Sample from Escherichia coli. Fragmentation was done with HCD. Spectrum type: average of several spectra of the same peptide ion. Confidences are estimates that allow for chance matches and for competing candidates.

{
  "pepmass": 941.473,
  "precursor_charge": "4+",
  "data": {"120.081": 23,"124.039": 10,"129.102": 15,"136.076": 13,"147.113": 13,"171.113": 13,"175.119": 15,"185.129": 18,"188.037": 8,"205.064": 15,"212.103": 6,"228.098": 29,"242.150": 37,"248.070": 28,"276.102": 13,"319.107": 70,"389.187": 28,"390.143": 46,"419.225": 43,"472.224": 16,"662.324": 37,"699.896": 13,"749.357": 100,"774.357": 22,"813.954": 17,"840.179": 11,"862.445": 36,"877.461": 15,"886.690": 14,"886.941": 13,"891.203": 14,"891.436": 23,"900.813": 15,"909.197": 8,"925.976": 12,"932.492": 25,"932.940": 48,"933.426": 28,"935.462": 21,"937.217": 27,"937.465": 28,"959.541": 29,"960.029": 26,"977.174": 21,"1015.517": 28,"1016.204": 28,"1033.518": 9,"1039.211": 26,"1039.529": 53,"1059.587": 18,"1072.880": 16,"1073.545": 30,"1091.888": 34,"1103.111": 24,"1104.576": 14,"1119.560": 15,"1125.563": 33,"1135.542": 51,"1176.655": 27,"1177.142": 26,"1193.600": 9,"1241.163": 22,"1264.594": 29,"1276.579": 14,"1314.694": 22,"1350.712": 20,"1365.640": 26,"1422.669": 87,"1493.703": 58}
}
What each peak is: 120.081 [immonium F]; 136.076 [immonium Y]; 175.119 [y1]; 185.129 [b2]; 242.150 [b3]; 276.102 [int. AGM[+15.9949]]; 389.187 [b4]; 472.224 [b5-H2O]; 699.896 [y12++]; 813.954 [y14++]; 937.217 [precursor-NH3++++]; 937.465 [precursor-NH3++++ isotope]; 959.541 [y16++]; 960.029 [y16++ isotope]; 977.174 [y25+++]; 1015.517 [y26+++]; 1039.211 [y27+++]; 1039.529 [y27+++ isotope]; 1059.587 [y18++]; 1072.880 [y28+++]; 1091.888 [y29+++]; 1103.111 [y19++]; 1176.655 [y20++]; 1177.142 [y20++ isotope]; 1193.600 [y32+++]; 1241.163 [y21++]; 1314.694 [y22++]
Potential peptides: {"LAGM[+15.9949]TGTADTEAFEFSSIYKLDTVVVPTNRPM[+15.9949]IR": "secure"}
Modifications: oxidation on M4 and oxidation on M32; Molecular formula: C165H264N42O54S2; Calculated monoisotopic mass: 3761.8644 Da; Bond coverage: 17 of 33; Protein match: Protein translocase subunit SecA (secA, P10408); Position in protein: 387-420; Residues whose order the peaks leave open: L1-A2, T10-A12, S17-I18, Y19-K20, L21-D22, T23-I33